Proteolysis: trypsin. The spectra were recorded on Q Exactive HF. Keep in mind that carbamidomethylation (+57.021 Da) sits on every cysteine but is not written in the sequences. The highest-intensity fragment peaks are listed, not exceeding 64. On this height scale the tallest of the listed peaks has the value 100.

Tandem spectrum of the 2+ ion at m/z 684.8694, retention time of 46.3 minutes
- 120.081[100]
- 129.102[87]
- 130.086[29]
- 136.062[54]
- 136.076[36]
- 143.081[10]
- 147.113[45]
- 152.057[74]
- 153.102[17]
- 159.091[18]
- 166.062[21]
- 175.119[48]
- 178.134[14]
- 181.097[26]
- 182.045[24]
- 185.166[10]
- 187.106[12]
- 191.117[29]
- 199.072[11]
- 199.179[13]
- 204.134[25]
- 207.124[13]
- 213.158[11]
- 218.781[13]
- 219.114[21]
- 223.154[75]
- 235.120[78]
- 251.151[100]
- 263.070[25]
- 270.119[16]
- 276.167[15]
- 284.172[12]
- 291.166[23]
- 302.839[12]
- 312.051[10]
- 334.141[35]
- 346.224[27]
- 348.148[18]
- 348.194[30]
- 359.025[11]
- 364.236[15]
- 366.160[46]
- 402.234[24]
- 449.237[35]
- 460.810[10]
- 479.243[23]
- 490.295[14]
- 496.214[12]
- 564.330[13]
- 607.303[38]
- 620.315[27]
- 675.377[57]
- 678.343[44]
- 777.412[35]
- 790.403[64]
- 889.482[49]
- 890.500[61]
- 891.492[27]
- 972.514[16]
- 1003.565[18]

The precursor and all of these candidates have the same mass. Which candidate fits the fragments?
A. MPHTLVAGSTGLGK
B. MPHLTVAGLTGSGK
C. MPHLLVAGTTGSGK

Selected: C, MPHLLVAGTTGSGK.

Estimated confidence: 99%
Assigned peaks:
| m/z | ion |
|---|---|
| 147.113 | y1 |
| 204.134 | y2 |
| 291.166 | y3 |
| 348.194 | y4 |
| 449.237 | y5 |
| 607.303 | y7 |
| 678.343 | y8 |
| 777.412 | y9 |
| 890.500 | y10 |
| 1003.565 | y11 |
| 366.160 | b3 |
| 479.243 | b4 |
| 129.102 | y1-H2O |
| 130.086 | y1-NH3 |
| 187.106 | y2-NH3 |
| 348.148 | b3-H2O |
| 364.236 | int HLL |
Another precursor seems to contribute: FADM(+15.99)VDGQTITR, 2+, precursor 685.32. Ions: y1 175.119, b2 219.114, y2 276.167, b3 334.141, y4 490.295, y6 675.377, y7 790.403